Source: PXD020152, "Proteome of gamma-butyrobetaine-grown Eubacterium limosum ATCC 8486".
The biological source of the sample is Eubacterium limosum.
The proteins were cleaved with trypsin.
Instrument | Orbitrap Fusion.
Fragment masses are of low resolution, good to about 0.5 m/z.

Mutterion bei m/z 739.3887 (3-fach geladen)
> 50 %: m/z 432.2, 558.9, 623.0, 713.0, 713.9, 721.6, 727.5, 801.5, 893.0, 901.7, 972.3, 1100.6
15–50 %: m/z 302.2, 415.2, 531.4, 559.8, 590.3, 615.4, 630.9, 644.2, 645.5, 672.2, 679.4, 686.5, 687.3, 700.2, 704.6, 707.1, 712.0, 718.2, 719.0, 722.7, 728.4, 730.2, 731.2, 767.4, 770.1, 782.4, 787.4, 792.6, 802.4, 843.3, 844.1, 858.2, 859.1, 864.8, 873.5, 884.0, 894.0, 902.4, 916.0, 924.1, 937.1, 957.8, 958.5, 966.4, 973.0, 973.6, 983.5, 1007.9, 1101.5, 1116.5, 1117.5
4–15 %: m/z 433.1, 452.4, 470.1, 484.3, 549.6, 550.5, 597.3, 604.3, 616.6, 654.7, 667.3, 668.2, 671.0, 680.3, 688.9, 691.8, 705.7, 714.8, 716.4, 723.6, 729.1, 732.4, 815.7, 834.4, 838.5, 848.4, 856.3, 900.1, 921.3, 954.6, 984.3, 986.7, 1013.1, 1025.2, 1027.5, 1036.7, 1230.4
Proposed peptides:
1. SDVLSIEDLKPDMELVGTVR | very high
Elemental formula: C95H162N24O34S
Precursor mass error: +1.7 ppm
Explained intensity: 36%
Backbone bonds with an ion: 10 of 19
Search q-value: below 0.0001
Residues the ladder does not order: S1-V3, E7-D8, P11-E14, G17-R20
Assignments: 302.2 b(3); 415.2 b(4); 432.2 y(4); 433.1 y(4)+i; 484.3 b(5)-18; 531.4 y(5); 558.9 y(10)^2; 597.3 b(6)-18; 615.4 b(6); 623.0 y(11)^2; 644.2 y(6); 679.4 y(12)^2; 801.5 y(14)^2; 858.2 y(15)^2; 893.0 b(16)^2; 901.7 y(16)^2; 957.8 y(17)^2; 972.3 b(9) or b(18)^2; 1100.6 b(10); 1101.5 b(10)+i; 1116.5 y(10); 1117.5 y(10)+i